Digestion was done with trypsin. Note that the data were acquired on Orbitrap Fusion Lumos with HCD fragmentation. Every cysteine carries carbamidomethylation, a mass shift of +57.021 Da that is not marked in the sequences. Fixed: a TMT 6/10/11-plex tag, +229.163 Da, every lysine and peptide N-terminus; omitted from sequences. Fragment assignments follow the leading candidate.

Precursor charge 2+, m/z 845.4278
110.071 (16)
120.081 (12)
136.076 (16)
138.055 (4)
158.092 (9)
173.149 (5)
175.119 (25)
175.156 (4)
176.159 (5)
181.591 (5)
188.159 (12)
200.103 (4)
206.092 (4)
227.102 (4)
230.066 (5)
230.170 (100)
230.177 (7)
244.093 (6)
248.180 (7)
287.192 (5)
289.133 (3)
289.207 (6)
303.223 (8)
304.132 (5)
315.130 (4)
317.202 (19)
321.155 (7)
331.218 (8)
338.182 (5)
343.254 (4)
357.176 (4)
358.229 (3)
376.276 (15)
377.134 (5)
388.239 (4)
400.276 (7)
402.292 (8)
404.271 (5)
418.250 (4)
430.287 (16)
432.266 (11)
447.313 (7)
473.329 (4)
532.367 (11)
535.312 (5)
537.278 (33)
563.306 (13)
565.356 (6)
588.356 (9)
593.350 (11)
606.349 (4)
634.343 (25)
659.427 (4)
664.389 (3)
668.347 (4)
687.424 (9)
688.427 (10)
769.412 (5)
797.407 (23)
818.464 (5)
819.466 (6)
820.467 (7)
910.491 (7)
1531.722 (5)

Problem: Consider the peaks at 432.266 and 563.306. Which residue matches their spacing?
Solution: The spacing comes out at 131.040. That corresponds to methionine (M), residue mass 131.040.

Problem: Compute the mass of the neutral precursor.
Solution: 1688.841 Da, which is the difference m/z − 1.00728 multiplied by 2.

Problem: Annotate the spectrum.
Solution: intact tag = 230.170; y4 = 537.278; y1 = 175.119; b4 = 634.343; b5 = 797.407; immonium Y = 136.076; b3 = 563.306; b2 = 432.266; y1-NH3 = 158.092; b1 = 331.218; a1 = 303.223; y2-NH3 = 321.155; b6 = 910.491; a5 = 769.412; y2 = 338.182; a3 = 535.312; internal TMA = 304.132; a2 = 404.271; internal IQD = 357.176; internal QDA = 315.130; a4 = 606.349

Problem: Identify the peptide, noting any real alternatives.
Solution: TTMAYIQDAQYR
Conf.: 0.99
Also possible: -

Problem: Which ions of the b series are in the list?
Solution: b1, b2, b3, b4, b5 and b6.